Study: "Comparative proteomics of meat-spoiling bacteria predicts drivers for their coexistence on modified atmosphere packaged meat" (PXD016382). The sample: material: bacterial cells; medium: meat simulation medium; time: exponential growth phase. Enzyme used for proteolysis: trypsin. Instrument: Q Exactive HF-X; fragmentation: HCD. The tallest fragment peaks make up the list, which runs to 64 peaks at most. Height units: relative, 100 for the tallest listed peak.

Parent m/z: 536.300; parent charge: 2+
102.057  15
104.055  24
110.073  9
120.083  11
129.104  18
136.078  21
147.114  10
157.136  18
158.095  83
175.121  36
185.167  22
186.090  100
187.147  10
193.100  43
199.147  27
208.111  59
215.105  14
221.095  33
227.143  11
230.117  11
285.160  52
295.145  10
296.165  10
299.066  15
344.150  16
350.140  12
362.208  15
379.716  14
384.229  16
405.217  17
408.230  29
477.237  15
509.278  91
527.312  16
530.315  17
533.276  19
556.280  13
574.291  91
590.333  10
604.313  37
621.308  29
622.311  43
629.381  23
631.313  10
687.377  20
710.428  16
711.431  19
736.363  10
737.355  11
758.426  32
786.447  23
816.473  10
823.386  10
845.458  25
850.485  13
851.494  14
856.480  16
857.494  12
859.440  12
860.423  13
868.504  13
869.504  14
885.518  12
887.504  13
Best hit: VDEVVAQGVR, probability 0.70
Measured neutral mass: 1070.585 Da
Interpreted peaks: 158.095 -> y1-NH3, 175.121 -> y1, 629.381 -> y6, 711.431 -> y7-NH3, 530.315 -> y5, 344.150 -> b3, 102.057 -> Imm-E, 215.105 -> b2, 857.494 -> y8